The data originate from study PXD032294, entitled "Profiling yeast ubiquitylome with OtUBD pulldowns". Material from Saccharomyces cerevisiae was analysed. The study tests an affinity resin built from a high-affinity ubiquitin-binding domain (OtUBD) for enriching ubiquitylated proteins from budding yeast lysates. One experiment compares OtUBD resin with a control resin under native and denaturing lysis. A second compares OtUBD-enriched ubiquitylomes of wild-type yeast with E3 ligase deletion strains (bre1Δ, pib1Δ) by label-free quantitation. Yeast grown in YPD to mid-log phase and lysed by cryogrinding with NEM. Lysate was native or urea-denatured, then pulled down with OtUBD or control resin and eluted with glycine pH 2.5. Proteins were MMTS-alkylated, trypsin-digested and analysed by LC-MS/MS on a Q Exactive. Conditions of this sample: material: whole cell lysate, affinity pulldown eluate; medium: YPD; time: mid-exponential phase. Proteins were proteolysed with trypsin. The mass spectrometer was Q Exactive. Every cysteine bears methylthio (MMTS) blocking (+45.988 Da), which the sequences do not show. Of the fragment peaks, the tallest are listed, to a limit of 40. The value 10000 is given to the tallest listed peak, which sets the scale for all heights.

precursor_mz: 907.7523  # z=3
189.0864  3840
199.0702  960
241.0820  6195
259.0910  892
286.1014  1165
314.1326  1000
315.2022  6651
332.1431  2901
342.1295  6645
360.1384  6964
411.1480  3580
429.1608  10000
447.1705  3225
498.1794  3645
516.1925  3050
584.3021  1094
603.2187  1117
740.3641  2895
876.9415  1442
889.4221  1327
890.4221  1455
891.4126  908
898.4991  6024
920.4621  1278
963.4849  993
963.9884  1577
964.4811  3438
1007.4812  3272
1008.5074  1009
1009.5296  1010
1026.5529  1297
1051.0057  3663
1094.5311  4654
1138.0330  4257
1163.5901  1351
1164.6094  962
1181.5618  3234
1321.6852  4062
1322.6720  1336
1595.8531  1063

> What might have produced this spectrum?
[Acetyl]-TDTSSSSSSSSASSVSAHQPTQEKPAK
Assignment confidence: firm
Other candidates: none close

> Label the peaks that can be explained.
189.0864 TS internal, 241.0820 b2-H2O, 259.0910 b2, 315.2022 y3, 332.1431 a3, 342.1295 b3-H2O, 360.1384 b3, 429.1608 b4-H2O, 447.1705 b4, 516.1925 b5-H2O, 584.3021 PTQEK internal, 603.2187 b6-H2O, 876.9415 y17^2, 898.4991 y8, 920.4621 y18^2, 963.9884 y19^2, 1007.4812 y20^2, 1009.5296 y9-NH3, 1026.5529 y9, 1051.0057 y21^2, 1094.5311 y22^2, 1138.0330 y23^2, 1181.5618 y24^2, 1321.6852 y12